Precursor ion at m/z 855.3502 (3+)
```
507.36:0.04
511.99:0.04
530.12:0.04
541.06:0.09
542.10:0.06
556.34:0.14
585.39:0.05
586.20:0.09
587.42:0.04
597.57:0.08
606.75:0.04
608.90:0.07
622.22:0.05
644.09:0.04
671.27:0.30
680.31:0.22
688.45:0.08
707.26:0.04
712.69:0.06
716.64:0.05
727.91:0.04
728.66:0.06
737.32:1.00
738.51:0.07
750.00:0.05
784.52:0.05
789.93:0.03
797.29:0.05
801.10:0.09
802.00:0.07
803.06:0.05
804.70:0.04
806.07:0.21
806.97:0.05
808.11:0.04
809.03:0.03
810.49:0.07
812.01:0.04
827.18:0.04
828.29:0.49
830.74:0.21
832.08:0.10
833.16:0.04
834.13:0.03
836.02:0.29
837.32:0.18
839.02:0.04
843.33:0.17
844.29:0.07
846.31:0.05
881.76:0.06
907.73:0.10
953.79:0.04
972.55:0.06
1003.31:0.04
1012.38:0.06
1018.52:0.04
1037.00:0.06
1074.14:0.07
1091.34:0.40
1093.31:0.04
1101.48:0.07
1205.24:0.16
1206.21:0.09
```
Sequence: [+229.1629]-RVS[+79.9663]VC[+57.0215]AETFNPDEEEEDND, 50%; [+229.1629]-RVSVC[+57.0215]AET[+79.9663]FNPDEEEEDND, 50%
Source protein: cAMP-dependent protein kinase type II-alpha regulatory subunit (Prkar2a, P12367)
Ions assigned (best match): 1091.34 y9, 1205.24 y10, 556.34 b7 2+, 680.31 b9 2+, 737.32 b10 2+, 843.33 b12 2+, 907.73 b13 2+, 972.55 b14 2+, 1037.00 b15 2+, 1101.48 b16 2+, 507.36 b7-H3PO4 2+, 671.27 b9-H2O 2+, 688.45 b10-H3PO4 2+, 1206.21 y10 iso1

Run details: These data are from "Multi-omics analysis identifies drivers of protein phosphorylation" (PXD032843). The sample comes from Mus musculus. Conditions of this sample: strain: Collaborative Cross strains (mixed in multiplex); material: liver; treatment: fasted 6 hours; extract: Fe-NTA phosphopeptide enrichment; multiplexed samples: male and female mice of 58 Collaborative Cross strains plus pooled reference. The proteins underwent trypsin digestion. Fragmentation used: CID. Fragment masses are of low resolution, good to about 0.5 m/z.